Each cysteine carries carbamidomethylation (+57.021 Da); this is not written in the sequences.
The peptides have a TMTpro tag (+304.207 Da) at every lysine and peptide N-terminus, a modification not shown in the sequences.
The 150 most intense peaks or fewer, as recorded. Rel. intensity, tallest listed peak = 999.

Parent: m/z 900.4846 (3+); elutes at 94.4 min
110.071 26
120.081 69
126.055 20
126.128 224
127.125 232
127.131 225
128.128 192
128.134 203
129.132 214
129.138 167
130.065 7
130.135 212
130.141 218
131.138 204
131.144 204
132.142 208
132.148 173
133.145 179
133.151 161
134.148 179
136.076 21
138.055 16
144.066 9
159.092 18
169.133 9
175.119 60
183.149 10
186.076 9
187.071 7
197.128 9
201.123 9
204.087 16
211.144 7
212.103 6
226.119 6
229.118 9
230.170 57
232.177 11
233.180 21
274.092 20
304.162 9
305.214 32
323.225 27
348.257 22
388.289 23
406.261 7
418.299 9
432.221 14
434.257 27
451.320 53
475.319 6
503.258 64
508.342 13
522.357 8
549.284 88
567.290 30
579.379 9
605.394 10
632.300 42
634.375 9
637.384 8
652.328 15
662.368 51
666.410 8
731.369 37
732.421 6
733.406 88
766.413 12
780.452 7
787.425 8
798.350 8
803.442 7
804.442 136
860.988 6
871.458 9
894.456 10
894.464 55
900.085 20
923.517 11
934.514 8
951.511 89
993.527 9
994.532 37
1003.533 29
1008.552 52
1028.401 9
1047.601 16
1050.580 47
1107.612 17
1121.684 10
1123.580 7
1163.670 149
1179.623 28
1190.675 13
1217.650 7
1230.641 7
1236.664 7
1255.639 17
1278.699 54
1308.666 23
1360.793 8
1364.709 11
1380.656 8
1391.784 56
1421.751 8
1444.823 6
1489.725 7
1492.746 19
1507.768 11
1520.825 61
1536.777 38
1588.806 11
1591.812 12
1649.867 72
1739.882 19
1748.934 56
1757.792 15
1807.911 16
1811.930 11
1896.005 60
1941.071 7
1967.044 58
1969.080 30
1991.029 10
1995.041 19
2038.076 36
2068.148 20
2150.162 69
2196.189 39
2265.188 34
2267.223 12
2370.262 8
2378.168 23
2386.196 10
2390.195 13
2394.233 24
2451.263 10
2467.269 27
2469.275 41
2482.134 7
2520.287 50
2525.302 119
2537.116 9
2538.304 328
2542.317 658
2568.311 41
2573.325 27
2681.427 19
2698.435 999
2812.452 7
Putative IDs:
1. EDLAAFVEELDKVEAQER [almost certain, 99%]
Mods: only the fixed ones; Molecular formula: C106[13C]14H193N25[15N]4O40; Calculated monoisotopic mass: 2698.4311 Da; Error: +0.3 ppm; Intensity explained: 56%; Backbone bonds with an ion: 17 of 17; Protein match: DNA topoisomerase 2 (Top2b, A0A8I5Y7L4); Measured neutral mass: 2698.432 Da
Peak assignments:
  127.13 tag reporter
  127.13 tag reporter
  126.13 tag reporter
  130.14 tag reporter
  129.13 tag reporter
  130.14 tag reporter
  132.14 tag reporter
  131.14 tag reporter
  131.14 tag reporter
  128.13 tag reporter
  128.13 tag reporter
  134.15 tag reporter
  133.15 tag reporter
  132.15 tag reporter
  129.14 tag reporter
  133.15 tag reporter
  1163.67 y7
  804.44 b5
  951.51 b6
  733.41 b4
  549.28 b2
  1649.87 y11
  120.08 imm F
  503.26 y4
  1520.83 y10
  1896.01 y13
  175.12 y1
  1967.04 y14
  1391.78 y9
  1748.93 y12
  1278.70 y8
  662.37 b3
  1050.58 b7
  632.30 y5
  1536.78 b11
  731.37 y6
  2038.08 y15
  305.21 tag ion
  1969.08 b12
  1179.62 b8
  434.26 b1
  1308.67 b9
  2068.15 b13
  432.22 y3
  923.52 a6
  304.16 y2
  634.38 a3
  1421.75 b10
  406.26 a1

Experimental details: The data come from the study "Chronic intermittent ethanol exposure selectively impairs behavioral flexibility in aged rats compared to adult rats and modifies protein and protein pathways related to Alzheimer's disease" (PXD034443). Taxon: Rattus norvegicus. Conditions of this sample: material: hippocampus; time: young adult (8 weeks old at start); tmt mix: ethanol gavage and water gavage rats; fraction: 16. Enzyme: trypsin. Spectra were acquired on Q Exactive HF.